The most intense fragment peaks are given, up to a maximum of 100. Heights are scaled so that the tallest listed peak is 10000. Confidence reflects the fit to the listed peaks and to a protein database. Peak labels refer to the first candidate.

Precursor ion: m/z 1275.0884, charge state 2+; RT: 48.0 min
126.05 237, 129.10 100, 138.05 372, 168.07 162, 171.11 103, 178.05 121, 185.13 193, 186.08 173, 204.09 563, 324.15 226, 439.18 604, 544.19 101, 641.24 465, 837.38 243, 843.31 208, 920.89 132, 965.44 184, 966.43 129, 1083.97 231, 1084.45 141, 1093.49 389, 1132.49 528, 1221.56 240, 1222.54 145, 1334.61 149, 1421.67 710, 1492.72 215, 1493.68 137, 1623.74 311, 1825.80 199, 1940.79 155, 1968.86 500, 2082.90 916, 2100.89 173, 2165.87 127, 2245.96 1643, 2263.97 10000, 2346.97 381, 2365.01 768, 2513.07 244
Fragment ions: [(837.38, "y6"), (965.44, "y7 +Q"), (1093.49, "y8 +Q"), (1221.56, "y9 +Q"), (1421.67, "y11 +SL"), (1492.72, "y12 +A"), (1623.74, "y13 +M"), (1825.80, "y15 +SD"), (1083.97, "y18 2+ +PED"), (2263.97, "y19 +P"), (1132.49, "y19 2+"), (2365.01, "y20 +T"), (185.13, "b2 +IA"), (2245.96, "y19-H2O"), (324.15, "int(PPE)"), (439.18, "int(PPED)"), (544.19, "int(PEDSD)"), (641.24, "int(PPEDSD)")]
First choice: IATPPEDSDMASLQQQRQEQNY
Match confidence: high
Chemical formula: C105H165N31O41S | Theoretical neutral mass: 2548.1500 Da | Precursor mass error: +4.8 ppm | Explained intensity: 76% | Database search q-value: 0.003 | Precursor neutral mass: 2548.162 Da

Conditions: The sample was taken from Mus musculus. Digestion: none; peptides measured without protease treatment. Measured on Q Exactive.